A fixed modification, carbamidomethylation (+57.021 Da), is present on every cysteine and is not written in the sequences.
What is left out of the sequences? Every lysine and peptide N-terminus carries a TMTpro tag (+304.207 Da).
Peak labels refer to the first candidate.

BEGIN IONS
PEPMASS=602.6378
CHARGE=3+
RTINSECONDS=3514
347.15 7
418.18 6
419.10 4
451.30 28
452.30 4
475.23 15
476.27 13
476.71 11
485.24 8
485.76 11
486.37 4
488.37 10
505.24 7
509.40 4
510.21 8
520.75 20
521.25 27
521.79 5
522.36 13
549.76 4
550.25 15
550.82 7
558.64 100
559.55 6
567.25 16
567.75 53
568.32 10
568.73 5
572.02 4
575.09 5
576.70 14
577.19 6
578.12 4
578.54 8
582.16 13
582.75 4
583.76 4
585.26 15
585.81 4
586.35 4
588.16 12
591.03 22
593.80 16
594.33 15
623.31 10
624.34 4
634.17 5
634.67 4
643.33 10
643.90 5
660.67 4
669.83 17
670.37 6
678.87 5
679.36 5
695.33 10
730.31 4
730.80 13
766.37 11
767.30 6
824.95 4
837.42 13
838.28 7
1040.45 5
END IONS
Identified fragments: y3 +GRD 347.15; y4 +A 418.18; y5 +G 475.23; y7 +YQ 766.37; y8 +A 837.42; y13++ 669.83; b7 1040.45; b7++ 521.25; b10++ +YQG 695.33; b11++ +A 730.80; y6-H2O 585.26; y7 isotope 767.30; y8 isotope 838.28
What it could be: {"YIDSSVAYQGAGRD": 0.90}
Chemical formula: C72[13C]7H121N19[15N]2O27
Theoretical neutral mass: 1804.8916 Da
Error: -0.0 ppm
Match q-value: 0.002
Source protein: Thymidylate kinase (tmk, A0A291QD58)
Protein's organism: Streptomyces formicae
Termini: one end was not made by the enzyme
Residues the ladder does not order: I2-V6, Y8-Q9, G12-D14

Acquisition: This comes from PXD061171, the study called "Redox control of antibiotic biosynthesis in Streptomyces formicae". The sample was prepared from Streptomyces formicae. Sample conditions: material: whole-cell biomass; medium: SFM agar; time: 5 days growth. The proteins had been digested by trypsin. The instrument was Orbitrap Eclipse, and the fragmentation method was CID. Expect fragment mass errors of up to 0.5 m/z.